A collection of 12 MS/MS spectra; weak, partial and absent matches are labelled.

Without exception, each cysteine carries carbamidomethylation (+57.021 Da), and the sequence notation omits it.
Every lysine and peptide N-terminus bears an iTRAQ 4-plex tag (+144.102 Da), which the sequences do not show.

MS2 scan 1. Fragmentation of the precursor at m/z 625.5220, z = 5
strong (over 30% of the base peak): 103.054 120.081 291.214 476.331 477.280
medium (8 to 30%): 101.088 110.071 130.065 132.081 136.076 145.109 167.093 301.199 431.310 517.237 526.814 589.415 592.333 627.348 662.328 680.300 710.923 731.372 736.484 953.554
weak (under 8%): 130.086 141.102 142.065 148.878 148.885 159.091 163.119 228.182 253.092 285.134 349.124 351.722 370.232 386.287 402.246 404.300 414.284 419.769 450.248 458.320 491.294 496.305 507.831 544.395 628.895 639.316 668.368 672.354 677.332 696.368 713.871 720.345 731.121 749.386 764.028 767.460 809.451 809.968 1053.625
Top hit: no reliable match
Observed mass: 3122.574 Da

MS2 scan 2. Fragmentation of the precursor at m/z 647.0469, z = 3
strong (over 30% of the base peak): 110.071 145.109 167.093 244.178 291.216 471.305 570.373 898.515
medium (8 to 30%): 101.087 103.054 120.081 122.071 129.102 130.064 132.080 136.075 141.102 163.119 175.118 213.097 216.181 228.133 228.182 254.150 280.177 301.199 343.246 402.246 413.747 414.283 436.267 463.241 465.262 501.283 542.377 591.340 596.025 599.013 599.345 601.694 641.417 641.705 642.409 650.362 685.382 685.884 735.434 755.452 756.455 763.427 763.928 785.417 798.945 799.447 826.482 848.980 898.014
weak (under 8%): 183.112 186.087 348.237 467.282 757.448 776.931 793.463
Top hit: unidentified
Observed mass: 1938.119 Da

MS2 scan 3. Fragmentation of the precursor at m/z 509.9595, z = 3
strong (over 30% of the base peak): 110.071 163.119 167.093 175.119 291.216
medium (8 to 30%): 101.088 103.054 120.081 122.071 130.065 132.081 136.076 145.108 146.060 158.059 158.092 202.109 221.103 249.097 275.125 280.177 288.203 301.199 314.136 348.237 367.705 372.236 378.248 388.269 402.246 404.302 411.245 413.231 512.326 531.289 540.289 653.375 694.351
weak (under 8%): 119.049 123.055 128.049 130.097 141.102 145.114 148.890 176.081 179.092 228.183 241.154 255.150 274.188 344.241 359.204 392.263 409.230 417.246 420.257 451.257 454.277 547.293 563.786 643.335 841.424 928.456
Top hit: no reliable match
Observed mass: 1526.857 Da

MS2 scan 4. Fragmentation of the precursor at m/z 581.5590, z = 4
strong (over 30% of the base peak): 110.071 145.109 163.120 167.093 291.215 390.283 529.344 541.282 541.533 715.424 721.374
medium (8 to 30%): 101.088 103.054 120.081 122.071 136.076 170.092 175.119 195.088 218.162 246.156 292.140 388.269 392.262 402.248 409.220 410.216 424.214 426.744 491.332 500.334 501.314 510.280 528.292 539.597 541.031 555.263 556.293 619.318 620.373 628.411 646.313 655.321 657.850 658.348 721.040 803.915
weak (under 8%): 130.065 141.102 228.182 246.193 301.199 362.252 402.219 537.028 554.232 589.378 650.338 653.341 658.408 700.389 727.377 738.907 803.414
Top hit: HIDSAHLYNNEEQVGLAIR [40%]
Observed mass: 2322.207 Da
Fragment annotation: 175.119 -> y1 +R, 529.344 -> y5, 628.411 -> y6 +V, 510.280 -> b3 +HID, 541.282 -> b8^2, 655.321 -> b10^2 +NN, 556.293 -> y10-NH3^2, 650.338 -> b5-H2O, 646.313 -> b10-H2O^2, 110.071 -> imm(H), 136.076 -> imm(Y), 145.109 -> whole tag

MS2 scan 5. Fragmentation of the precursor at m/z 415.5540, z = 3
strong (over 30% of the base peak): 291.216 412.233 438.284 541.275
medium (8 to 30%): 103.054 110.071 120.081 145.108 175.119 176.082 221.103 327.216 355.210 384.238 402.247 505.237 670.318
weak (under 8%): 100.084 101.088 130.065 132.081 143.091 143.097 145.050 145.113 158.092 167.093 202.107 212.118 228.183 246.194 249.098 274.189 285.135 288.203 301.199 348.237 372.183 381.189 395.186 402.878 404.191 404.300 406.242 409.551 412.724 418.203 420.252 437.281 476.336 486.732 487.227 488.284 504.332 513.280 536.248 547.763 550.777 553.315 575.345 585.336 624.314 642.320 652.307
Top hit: FEDRFDK [80%]
Observed mass: 1243.640 Da
Fragment annotation: 291.216 -> y1 +K, 406.242 -> y2 +D, 553.315 -> y3 +F, 355.210 -> y4^2 +R, 412.724 -> y5^2 +D, 536.248 -> b3 +FED, 274.189 -> y1-NH3, 409.551 -> parent-H2O^3, 120.081 -> imm(F), 145.108 -> whole tag

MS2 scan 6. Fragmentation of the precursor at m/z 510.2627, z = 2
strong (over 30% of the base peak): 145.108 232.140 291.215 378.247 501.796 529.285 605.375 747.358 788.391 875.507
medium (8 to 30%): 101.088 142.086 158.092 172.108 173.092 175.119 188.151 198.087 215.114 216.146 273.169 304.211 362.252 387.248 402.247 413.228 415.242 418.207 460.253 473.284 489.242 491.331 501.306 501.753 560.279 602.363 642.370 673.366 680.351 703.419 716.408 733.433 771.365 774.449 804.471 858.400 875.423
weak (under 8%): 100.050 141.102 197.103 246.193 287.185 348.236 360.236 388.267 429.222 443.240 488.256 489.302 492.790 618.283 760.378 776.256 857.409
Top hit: QGTEIDGR [75%]
Observed mass: 1018.511 Da
Fragment annotation: 175.119 -> y1 +R, 232.140 -> y2 +G, 460.253 -> y4 +ID, 747.358 -> y7 +GTE, 273.169 -> b1 +Q, 560.279 -> b4 +GTE, 673.366 -> b5 +I, 788.391 -> b6 +D, 158.092 -> y1-NH3, 215.114 -> y2-NH3, 413.228 -> b3-H2O, 771.365 -> b6-NH3, 501.753 -> parent-NH3^2, 145.108 -> whole tag

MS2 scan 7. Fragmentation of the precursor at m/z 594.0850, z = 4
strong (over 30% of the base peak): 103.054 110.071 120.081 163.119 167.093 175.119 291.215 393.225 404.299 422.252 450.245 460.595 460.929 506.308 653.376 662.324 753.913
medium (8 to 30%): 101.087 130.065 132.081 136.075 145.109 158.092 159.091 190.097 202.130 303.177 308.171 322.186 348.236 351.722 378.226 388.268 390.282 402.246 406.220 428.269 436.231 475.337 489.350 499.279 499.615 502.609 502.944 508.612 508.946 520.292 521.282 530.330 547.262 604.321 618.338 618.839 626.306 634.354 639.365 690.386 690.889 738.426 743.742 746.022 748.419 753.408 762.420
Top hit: none found
Observed mass: 2372.311 Da

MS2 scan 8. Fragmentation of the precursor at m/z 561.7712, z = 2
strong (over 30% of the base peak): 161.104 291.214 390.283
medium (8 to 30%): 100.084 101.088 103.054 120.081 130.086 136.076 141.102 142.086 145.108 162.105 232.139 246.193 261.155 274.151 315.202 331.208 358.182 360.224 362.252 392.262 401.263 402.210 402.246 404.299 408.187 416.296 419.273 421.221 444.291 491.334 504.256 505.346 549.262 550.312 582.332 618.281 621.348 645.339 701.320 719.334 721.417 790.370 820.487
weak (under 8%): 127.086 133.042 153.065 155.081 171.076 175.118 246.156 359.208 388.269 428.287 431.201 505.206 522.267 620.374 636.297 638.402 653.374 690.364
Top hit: EQESQMAR [70%]
Observed mass: 1121.528 Da
Fragment annotation: 175.118 -> y1 +R, 246.156 -> y2 +A, 274.151 -> b1 +E, 402.210 -> b2 +Q, 618.281 -> b4 +ES, 145.108 -> whole tag

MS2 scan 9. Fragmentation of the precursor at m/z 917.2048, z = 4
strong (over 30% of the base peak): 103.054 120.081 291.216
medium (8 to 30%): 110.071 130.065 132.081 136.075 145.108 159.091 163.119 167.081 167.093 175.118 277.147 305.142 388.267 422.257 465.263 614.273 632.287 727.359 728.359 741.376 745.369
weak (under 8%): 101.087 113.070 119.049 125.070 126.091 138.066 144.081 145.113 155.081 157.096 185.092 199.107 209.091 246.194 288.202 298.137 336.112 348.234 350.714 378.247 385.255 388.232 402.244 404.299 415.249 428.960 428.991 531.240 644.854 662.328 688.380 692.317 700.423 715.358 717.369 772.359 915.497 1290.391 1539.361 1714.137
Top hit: no confident match
Observed mass: 3664.790 Da

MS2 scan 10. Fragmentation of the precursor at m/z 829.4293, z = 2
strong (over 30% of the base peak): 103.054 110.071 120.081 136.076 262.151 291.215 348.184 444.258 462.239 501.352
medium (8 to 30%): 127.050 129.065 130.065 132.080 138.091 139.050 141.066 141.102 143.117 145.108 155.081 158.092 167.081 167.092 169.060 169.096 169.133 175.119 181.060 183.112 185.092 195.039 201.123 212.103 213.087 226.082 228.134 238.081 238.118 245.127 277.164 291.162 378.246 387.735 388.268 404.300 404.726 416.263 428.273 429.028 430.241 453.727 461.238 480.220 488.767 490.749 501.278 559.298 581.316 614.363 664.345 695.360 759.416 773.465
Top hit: no reliable match
Observed mass: 1656.844 Da

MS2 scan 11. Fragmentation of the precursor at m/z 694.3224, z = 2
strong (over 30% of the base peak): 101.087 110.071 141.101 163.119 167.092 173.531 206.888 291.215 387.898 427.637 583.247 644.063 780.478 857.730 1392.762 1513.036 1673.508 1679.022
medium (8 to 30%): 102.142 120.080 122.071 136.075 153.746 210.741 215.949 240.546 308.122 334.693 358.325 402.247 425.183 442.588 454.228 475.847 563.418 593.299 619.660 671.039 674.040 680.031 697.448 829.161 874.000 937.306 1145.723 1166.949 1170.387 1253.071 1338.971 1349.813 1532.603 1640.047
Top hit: unidentified
Observed mass: 1386.630 Da

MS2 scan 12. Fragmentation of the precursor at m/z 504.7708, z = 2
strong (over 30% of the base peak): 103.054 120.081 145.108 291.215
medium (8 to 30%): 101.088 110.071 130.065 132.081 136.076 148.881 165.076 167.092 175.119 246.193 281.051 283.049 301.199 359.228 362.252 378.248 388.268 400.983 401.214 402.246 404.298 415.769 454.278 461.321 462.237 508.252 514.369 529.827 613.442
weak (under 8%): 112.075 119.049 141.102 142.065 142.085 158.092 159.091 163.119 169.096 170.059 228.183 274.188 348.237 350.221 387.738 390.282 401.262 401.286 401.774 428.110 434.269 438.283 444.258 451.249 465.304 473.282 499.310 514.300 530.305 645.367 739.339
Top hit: not identified
Observed mass: 1007.527 Da

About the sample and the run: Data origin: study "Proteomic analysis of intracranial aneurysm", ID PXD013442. The biological material was derived from Homo sapiens. Pooled tissue disrupted in liquid nitrogen, lysed in 0.5% SDS/100 mM TEAB, BCA assay; serum pooled and depleted with MARS-14 column; iTRAQ labelling; LC-MS/MS on LTQ Orbitrap. Conditions of this sample: material: brain vessel tissue; groups in itraq mix: control and three intracranial aneurysm subgroups (pooled). The enzyme used for digestion was trypsin. Precursors were fragmented using HCD; instrument: LTQ Orbitrap.